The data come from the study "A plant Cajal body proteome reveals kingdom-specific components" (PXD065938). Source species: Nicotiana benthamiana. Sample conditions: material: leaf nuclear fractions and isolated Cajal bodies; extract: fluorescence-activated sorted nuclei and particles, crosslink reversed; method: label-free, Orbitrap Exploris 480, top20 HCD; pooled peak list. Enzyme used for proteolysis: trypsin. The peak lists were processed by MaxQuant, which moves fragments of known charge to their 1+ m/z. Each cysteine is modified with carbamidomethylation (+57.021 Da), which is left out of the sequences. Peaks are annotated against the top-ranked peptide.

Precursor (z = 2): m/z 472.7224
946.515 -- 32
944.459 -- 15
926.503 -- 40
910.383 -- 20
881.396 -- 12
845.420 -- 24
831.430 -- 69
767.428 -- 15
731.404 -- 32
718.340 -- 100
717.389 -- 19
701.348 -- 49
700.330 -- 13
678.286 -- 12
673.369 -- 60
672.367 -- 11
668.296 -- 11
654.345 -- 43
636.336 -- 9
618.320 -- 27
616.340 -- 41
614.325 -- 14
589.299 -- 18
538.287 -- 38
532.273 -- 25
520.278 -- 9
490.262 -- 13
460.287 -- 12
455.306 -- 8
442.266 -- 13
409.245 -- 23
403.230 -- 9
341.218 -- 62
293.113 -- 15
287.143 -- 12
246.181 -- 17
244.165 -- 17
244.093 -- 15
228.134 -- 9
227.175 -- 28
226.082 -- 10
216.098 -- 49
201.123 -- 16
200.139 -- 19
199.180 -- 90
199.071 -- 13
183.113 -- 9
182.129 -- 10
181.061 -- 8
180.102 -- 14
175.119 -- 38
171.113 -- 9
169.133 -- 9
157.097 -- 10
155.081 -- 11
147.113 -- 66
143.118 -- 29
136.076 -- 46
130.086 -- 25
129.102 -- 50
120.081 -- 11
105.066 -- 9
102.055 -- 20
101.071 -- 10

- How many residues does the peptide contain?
  Its length is 7 residues.

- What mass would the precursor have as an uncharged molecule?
  943.430 Da, the result of (m/z minus 1.00728) times 2.

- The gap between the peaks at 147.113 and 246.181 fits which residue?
  Gap 99.068: valine (V), residue mass 99.068.

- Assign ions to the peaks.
  102.055 imm(E) | 129.102 y1-H2O | 130.086 y1-NH3 | 136.076 imm(Y) | 147.113 y1 | 216.098 a2 | 226.082 b2-H2O | 244.093 b2 | 246.181 y2 | 409.245 y3 | 520.278 y4-H2O | 538.287 y4 | 701.348 y5

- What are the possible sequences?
  NEYEYVK (prob. 99%)